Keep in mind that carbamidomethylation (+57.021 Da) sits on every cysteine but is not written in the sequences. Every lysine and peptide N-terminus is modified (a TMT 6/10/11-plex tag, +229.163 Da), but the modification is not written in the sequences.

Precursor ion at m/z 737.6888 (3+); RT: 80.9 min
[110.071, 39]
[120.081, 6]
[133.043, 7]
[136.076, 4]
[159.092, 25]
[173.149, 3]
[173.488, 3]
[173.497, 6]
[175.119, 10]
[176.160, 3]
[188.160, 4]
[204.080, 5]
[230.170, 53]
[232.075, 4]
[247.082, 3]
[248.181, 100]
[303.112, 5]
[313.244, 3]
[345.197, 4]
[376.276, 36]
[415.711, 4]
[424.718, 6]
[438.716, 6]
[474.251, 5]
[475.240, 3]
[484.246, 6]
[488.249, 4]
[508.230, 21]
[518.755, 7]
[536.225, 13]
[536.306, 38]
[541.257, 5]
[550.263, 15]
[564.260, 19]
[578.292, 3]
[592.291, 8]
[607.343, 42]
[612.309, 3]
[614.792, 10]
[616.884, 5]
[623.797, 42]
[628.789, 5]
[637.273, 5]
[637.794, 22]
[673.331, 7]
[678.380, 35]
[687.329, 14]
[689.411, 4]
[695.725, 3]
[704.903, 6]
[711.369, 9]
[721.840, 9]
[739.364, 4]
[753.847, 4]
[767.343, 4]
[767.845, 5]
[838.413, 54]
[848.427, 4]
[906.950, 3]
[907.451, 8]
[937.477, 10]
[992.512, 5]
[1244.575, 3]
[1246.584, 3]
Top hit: Q[Ammonia-loss]TWHTTCFVCAACK
Assignment confidence: more likely than not
Fragment ions:
Imm-H	110.071
Imm-F	120.081
Imm-C(cam)	133.043
Imm-W	159.092
internal-CA-CO	204.080
intact tag	230.170
internal-CA	232.075
internal-CAA	303.112
y1	376.276
b5-H2O++	424.718
b6-H2O++	475.240
b6++	484.246
y2	536.306
b7++	564.260
y3	607.343
b8-H2O++	628.789
b8++	637.794
y4	678.380
b9++	687.329
b10++	767.343
b10++ 13C	767.845
y5	838.413
b5-H2O	848.427
y6	937.477
y8	1244.575

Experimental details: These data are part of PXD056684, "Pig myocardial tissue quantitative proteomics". The sample was prepared from Sus scrofa domesticus. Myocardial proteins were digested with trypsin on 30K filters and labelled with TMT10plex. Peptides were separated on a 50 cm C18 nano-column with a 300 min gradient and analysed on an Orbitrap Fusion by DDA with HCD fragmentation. The sample: strain: Large White; material: myocardial tissue. Peptides were produced with trypsin as the protease. Mass spectrometer Orbitrap Fusion, fragmentation HCD.